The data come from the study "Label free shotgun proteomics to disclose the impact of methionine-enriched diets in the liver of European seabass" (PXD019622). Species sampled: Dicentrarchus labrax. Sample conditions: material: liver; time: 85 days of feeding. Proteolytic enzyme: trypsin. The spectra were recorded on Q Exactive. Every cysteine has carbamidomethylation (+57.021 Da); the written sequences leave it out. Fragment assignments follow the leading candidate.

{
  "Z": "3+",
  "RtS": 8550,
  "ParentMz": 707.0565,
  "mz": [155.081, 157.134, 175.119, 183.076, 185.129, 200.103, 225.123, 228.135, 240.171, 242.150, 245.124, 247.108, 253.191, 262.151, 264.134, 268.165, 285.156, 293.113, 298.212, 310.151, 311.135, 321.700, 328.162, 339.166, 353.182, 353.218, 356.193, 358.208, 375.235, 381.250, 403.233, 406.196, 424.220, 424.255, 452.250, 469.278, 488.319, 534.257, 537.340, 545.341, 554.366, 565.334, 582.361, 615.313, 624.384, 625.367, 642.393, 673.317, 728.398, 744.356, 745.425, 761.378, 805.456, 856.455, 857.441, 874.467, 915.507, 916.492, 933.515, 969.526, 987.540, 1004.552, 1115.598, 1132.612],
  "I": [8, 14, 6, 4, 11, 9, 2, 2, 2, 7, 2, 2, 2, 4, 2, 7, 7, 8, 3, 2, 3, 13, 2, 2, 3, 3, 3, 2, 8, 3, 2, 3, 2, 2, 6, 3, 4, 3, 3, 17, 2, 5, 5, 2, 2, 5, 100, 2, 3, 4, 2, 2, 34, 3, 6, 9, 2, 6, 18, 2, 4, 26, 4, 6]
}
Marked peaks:
ion	m/z
internal-PG	155.081
a2	157.134
y1	175.119
b2	185.129
internal-QA	200.103
internal-LN	228.135
internal-LQ	242.150
y2-17	245.124
y2	262.151
internal-PGI	268.165
internal-LNG	285.156
internal-YE	293.113
b3	298.212
y6^2	321.700
internal-QAQ	328.162
y3-17	358.208
y3	375.235
internal-PGIL	381.250
y7^2	403.233
internal-LYE	406.196
b5-17	452.250
b5	469.278
y4	488.319
internal-YELQ	534.257
y5	545.341
a6	554.366
b6-17	565.334
b6	582.361
y6-18	624.384
y6-17	625.367
y6	642.393
b7-17	728.398
b7	745.425
y7	805.456
b8-18	856.455
b8-17	857.441
b8	874.467
y8-18	915.507
y8-17	916.492
y8	933.515
y9	1004.552
y10	1132.612
Possible peptides:
  ALLNGLYELQAQYPGILSR (confidence 99%)
Modified residues: none
Molecular formula: C97H155N25O28
Monoisotopic mass: 2118.1473 Da
Mass error: +0.2 ppm
Share of listed intensity explained: 87%
Cleavages seen: 16 of 18
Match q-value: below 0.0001
Protein: 4-aminobutyrate aminotransferase, mitochondrial (abat, A0A8C4DWV3)
Organism: Dicentrarchus labrax